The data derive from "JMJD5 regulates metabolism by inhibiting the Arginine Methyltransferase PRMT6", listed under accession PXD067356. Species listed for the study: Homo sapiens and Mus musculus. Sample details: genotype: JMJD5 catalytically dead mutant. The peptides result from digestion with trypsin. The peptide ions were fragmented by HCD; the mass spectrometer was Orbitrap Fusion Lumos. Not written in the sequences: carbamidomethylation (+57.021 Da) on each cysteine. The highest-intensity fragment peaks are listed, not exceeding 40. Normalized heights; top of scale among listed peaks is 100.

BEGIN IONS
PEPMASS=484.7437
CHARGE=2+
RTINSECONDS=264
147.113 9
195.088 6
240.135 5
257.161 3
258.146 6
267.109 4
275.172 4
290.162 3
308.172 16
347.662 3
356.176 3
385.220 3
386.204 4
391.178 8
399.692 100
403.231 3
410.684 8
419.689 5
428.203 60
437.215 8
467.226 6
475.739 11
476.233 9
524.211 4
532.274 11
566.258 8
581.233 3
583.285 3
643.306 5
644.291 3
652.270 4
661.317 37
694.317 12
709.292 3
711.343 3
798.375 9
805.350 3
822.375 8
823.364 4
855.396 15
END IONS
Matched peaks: 147.113: y1 +K; 275.172: y2 +Q; 403.231: y3 +Q; 532.274: y4 +E; 661.317: y5 +E; 798.375: y6 +H; 399.692: y6(2+); 855.396: y7 +G; 428.203: y7(2+); 308.172: b3 +LGH; 437.215: b4 +E; 566.258: b5 +E; 694.317: b6 +Q; 347.662: b6(2+); 822.375: b7 +Q; 257.161: y2-H2O; 258.146: y2-NH3; 385.220: y3-H2O; 386.204: y3-NH3; 643.306: y5-H2O; 644.291: y5-NH3; 391.178: y6-NH3(2+); 419.689: y7-NH3(2+); 290.162: b3-H2O; 805.350: b7-NH3; 475.739: parent-H2O(2+); 476.233: parent-NH3(2+); 195.088: internal GH; 267.109: internal HE; 524.211: internal HEEQ
Sequence: LGHEEQQK, 0.99
Precursor error: +0.6 ppm; Matched intensity: 90%; Bond coverage: 7 of 7; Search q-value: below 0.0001; Protein's organism: Homo sapiens; Neutral mass: 967.473 Da